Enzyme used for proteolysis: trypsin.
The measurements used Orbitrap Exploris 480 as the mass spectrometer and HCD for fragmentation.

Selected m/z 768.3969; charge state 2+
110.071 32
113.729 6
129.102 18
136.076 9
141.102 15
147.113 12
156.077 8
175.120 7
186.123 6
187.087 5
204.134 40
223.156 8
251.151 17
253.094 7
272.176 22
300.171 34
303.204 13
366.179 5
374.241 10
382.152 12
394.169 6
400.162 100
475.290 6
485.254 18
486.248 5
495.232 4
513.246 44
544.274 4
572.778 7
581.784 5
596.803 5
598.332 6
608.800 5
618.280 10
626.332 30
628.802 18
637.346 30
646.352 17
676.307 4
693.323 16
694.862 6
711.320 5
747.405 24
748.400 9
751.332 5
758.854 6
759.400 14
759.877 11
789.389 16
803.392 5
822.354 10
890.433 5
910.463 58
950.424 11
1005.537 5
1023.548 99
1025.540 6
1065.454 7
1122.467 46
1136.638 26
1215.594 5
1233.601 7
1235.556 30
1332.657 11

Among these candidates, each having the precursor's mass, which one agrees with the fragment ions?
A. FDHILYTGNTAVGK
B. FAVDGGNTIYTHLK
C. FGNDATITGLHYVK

FDHILYTGNTAVGK, option A. Matched ions (b and y): 20 for A, 2 for B and 2 for C.

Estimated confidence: 99%
Marked peaks: 110.071 -> Imm-H; 129.102 -> y1-H2O; 136.076 -> Imm-Y; 147.113 -> y1; 186.123 -> y2-H2O; 204.134 -> y2; 223.156 -> int HI-CO; 251.151 -> int HI; 253.094 -> int DH; 303.204 -> y3; 366.179 -> int DHI; 374.241 -> y4; 382.152 -> b3-H2O; 400.162 -> b3; 475.290 -> y5; 485.254 -> a4; 495.232 -> b4-H2O; 513.246 -> b4; 572.778 -> b10-H2O++; 581.784 -> b10++; 598.332 -> a5; 626.332 -> b5; 637.346 -> y12++; 646.352 -> y7; 694.862 -> y13++; 747.405 -> y8; 759.400 -> prec-H2O++; 759.877 -> prec-NH3++; 789.389 -> b6; 890.433 -> b7; 910.463 -> y9; 1005.537 -> y10-H2O; 1023.548 -> y10; 1136.638 -> y11; 1215.594 -> b11-H2O; 1233.601 -> b11; 1332.657 -> b12